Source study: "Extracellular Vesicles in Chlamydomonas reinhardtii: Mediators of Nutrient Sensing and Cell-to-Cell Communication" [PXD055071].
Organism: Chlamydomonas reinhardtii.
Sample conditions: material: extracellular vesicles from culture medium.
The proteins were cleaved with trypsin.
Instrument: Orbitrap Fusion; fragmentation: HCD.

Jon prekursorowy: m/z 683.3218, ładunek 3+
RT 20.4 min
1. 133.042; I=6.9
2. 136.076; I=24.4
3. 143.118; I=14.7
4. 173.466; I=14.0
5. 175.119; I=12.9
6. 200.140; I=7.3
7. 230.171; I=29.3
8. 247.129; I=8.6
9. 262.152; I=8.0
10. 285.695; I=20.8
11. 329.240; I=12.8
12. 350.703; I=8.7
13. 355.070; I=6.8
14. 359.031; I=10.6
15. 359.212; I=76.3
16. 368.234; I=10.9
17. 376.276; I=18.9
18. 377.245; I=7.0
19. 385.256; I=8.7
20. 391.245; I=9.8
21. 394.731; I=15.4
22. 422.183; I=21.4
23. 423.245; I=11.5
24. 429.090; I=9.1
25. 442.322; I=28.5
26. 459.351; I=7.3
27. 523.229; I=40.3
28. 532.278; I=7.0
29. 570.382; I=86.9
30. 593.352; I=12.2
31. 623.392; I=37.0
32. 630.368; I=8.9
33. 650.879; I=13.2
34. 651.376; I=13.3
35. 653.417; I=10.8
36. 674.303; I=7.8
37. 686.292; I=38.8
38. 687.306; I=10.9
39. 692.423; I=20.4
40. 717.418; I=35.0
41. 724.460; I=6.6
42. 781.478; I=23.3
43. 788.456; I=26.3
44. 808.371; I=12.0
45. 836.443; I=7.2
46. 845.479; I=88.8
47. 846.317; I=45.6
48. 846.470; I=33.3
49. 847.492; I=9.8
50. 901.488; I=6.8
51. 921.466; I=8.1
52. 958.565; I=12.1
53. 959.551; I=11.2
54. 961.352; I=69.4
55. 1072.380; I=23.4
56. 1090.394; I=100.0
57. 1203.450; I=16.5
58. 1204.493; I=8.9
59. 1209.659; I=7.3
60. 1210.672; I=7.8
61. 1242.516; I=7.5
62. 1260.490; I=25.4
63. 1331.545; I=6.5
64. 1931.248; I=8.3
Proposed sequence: (tmt)-VLQM(ox)AGIEDC(cam)YTC(cam)SR
Assignment confidence: very strong
Modifications: a TMT 6/10/11-plex tag on the N-terminus, oxidation on M4, carbamidomethylation on C10 and carbamidomethylation on C13 | Formula: C81[13C]4H139N22[15N]O29S3 | Theoretical neutral mass: 2046.9376 Da | Precursor mass error: +2.9 ppm | Cleavages seen: 14 of 14 | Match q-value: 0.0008 | From protein: Small ribosomal subunit protein uS5 (CHLRE_01g039250v5, A0A2K3E794) | Residues: 211-225 | Taxon: Chlamydomonas reinhardtii
Assigned peaks:
immonium C(cam)	133.042
immonium Y	136.076
y1	175.119
tag ion	230.171
y2	262.152
b1	329.240
y3	422.183
b2	442.322
y4	523.229
b3	570.382
b4-CH4SO	653.417
y5	686.292
b4	717.418
b5-CH4SO	724.460
b6-CH4SO	781.478
b5	788.456
b6	845.479
y6	846.317
b7	958.565
y7	961.352
y8-H2O	1072.380
y8	1090.394
y10	1260.490
y11	1331.545